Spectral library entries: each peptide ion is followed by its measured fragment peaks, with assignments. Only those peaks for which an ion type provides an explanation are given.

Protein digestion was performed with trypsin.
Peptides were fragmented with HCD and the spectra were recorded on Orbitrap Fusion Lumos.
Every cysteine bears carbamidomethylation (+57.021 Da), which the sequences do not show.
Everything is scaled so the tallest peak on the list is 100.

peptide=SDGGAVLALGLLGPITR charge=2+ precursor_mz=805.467
388.15 30 [b(5)]
486.30 25 [y(4)]
543.33 59 [y(5)]
656.41 35 [y(6)]
826.51 100 [y(8)]
939.60 82 [y(9)]
1010.63 84 [y(10)]
1123.72 88 [y(11)]
1222.79 29 [y(12)]
Confidence: 99%

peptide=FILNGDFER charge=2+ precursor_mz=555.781
120.08 29 [immonium F]
175.12 5 [y(1)]
200.14 2 [internal-LN-CO]
228.13 2 [internal-LN]
233.16 74 [a(2)]
261.16 20 [b(2)]
263.10 2 [internal-DF]
451.23 7 [y(3)]
566.26 2 [y(4)]
623.28 19 [y(5)]
719.31 2 [y(6)-H2O]
720.29 5 [y(6)-NH3]
737.32 39 [y(6)]
833.38 6 [y(7)-NH3]
850.40 100 [y(7)]
963.49 4 [y(8)]
Confidence: 99%

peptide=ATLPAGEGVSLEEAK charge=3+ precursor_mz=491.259
129.10 33 [y(1)-H2O]
130.09 9 [y(1)-NH3]
145.10 10 [a(2)]
147.11 10 [y(1)]
169.10 7 [internal-PA]
173.09 11 [b(2)]
187.14 8 [internal-TL-CO]
201.12 14 [y(2)-NH3]
215.14 10 [internal-TL]
218.15 21 [y(2)]
226.12 7 [internal-PAG]
244.09 7 [internal-GEG]
268.16 24 [b(3)-H2O]
329.18 13 [y(3)-H2O]
347.19 6 [y(3)]
355.16 12 [internal-PAGE]
412.18 17 [internal-PAGEG]
458.22 16 [y(4)-H2O]
476.23 25 [y(4)]
589.32 23 [y(5)]
593.80 27 [y(12) 2+]
622.33 7 [b(7)-H2O]
676.35 100 [y(6)]
679.34 16 [b(8)-H2O]
697.35 15 [b(8)]
832.44 14 [y(8)]
1018.50 13 [y(10)]
1089.54 8 [y(11)]
Confidence: 99%